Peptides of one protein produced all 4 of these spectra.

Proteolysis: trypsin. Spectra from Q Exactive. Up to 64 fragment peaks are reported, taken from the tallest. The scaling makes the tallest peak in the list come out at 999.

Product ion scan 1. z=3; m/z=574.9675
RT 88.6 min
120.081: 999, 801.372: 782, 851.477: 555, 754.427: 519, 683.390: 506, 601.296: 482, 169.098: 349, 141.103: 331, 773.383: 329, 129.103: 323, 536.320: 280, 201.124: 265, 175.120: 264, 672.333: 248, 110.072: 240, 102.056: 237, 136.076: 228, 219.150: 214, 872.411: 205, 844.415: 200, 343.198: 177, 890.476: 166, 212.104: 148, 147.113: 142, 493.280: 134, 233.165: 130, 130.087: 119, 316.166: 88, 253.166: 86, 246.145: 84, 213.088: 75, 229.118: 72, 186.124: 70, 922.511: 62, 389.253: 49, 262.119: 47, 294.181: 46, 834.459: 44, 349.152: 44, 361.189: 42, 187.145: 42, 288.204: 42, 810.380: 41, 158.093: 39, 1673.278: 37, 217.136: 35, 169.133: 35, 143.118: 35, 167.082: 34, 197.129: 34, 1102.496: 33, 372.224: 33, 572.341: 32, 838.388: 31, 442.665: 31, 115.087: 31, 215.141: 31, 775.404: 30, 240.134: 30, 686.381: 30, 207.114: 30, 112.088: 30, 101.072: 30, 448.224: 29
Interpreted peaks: y1 = 175.120 | y2 = 288.204 | y3 = 389.253 | y4 = 536.320 | y5 = 683.390 | y6 = 754.427 | y7 = 851.477 | y8 = 922.511 | b5 = 601.296 | b6 = 672.333 | b7 = 801.372 | b8 = 872.411 | y1-NH3 = 158.093 | y3-NH3 = 372.224 | y3-H2O++ = 186.124 | y7-NH3 = 834.459 | b2-NH3 = 253.166 | a7 = 773.383 | a8 = 844.415 | int(AP-CO) = 141.103 | int(AP) = 169.098 | int(TL-CO) = 187.145 | int(TL-H2O) = 197.129 | int(TL) = 215.141 | int(APA) = 240.134 | int(PAF) = 316.166 | Imm-E = 102.056 | Imm-R-NH3 = 112.088 | Imm-F = 120.081
Call: LRDTDAEAPAFFTLR
Chance of being right: 0.99

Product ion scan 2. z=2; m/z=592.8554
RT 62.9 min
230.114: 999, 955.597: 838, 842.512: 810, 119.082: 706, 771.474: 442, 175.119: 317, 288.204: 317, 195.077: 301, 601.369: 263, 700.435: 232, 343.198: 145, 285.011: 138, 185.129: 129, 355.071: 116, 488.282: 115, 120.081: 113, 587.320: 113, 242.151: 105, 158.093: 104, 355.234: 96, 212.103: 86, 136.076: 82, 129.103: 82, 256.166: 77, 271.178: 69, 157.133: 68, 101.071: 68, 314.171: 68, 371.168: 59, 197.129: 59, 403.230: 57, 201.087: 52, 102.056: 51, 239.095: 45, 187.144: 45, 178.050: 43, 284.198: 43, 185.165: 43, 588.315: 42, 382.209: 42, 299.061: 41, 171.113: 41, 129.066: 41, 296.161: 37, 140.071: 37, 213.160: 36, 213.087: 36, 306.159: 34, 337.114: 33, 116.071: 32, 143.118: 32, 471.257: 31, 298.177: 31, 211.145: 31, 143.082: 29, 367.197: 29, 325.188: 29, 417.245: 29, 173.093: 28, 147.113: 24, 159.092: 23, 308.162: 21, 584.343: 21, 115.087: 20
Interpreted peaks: y1 = 175.119 | y2 = 288.204 | y3 = 417.245 | y4 = 488.282 | y5 = 601.369 | y6 = 700.435 | y7 = 771.474 | y8 = 842.512 | y9 = 955.597 | b2 = 230.114 | b3 = 343.198 | b6 = 584.343 | y1-NH3 = 158.093 | y2-NH3 = 271.178 | y4-NH3 = 471.257 | b2-H2O = 212.103 | b2-NH3 = 213.087 | b3-H2O = 325.188 | int(AA-CO) = 115.087 | int(AA) = 143.082 | int(AV-CO) = 143.118 | int(LA-CO) = 157.133 | int(AV) = 171.113 | int(AE-CO) = 173.093 | int(LA) = 185.129 | int(VL-CO) = 185.165 | int(AE) = 201.087 | int(VL) = 213.160 | int(QL) = 242.151 | int(LAA) = 256.166 | int(AVL) = 284.198 | int(LAE-H2O) = 296.161 | int(LAE) = 314.171 | int(LAAV) = 355.234 | Imm-Q = 101.071 | Imm-E = 102.056
Call: TQLAAVLAELR
Chance of being right: 0.99

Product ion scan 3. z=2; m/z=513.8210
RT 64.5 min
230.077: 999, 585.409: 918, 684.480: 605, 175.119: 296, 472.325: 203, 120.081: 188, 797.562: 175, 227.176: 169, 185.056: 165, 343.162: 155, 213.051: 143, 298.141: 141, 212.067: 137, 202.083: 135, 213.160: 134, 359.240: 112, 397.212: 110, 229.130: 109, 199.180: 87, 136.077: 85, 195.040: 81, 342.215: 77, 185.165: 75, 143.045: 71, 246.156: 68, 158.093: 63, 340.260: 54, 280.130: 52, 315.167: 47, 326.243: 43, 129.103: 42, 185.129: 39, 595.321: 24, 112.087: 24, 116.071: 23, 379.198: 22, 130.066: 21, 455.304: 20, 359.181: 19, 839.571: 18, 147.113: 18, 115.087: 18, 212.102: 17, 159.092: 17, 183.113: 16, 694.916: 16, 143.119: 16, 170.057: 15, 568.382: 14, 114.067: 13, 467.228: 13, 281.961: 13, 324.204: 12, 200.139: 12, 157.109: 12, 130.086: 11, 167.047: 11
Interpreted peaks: y1 = 175.119 | y2 = 246.156 | y3 = 359.240 | y4 = 472.325 | y5 = 585.409 | y6 = 684.480 | y7 = 797.562 | b2 = 230.077 | b3 = 343.162 | y1-H2O = 157.109 | y1-NH3 = 158.093 | y2-NH3 = 229.130 | y3-NH3 = 342.215 | y5-NH3 = 568.382 | b2-H2O = 212.067 | b2-NH3 = 213.051 | a2 = 202.083 | a3 = 315.167 | int(LA) = 185.129 | int(LV-CO) = 185.165 | int(LL-CO) = 199.180 | int(LV) = 213.160 | int(LL) = 227.176 | int(LVL) = 326.243 | int(LLL) = 340.260 | Imm-R-NH3 = 112.087
Call: DNLVLLLAR
Chance of being right: 0.99

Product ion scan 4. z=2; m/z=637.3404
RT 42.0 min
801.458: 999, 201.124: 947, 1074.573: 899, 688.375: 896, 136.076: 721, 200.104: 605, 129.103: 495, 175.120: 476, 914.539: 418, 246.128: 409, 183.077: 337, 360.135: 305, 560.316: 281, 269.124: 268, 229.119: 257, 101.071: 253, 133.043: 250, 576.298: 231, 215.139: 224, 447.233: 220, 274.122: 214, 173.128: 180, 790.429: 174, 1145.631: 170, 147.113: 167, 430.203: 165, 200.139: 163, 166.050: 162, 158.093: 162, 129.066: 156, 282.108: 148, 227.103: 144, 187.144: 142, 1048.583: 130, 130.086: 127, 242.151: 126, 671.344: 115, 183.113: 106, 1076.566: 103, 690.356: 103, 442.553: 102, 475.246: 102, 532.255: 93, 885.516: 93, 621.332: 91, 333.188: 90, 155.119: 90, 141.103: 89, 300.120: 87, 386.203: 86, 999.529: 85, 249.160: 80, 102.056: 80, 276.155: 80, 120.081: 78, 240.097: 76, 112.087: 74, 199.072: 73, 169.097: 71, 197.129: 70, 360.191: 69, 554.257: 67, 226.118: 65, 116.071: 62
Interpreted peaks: y1 = 175.120 | y3 = 333.188 | y4 = 447.233 | y5 = 560.316 | y6 = 688.375 | y7 = 801.458 | y8 = 914.539 | y9 = 1074.573 | b2 = 200.104 | b3 = 360.135 | y1-NH3 = 158.093 | y4-NH3 = 430.203 | y6-NH3 = 671.344 | b2-NH3 = 183.077 | int(IQ) = 242.151 | int(C[Carbamidomethyl]L-CO) = 246.128 | int(C[Carbamidomethyl]L) = 274.122 | int(LNGT) = 386.203 | Imm-Q = 101.071 | Imm-R-NH3 = 112.087 | Imm-C(cam) = 133.043
Call: AQC[Carbamidomethyl]LIQLNGTR
Chance of being right: 0.99

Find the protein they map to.
Tetratricopeptide repeat protein (HMPREF9195_01420, A0AA87TEQ9, Treponema medium).

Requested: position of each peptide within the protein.
AQCLIQLNGTR (83-93), DNLVLLLAR (116-124), TQLAAVLAELR (257-267), LRDTDAEAPAFFTLR (432-446).

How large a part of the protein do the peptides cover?
The protein has 694 residues and they cover 46 of them (7%).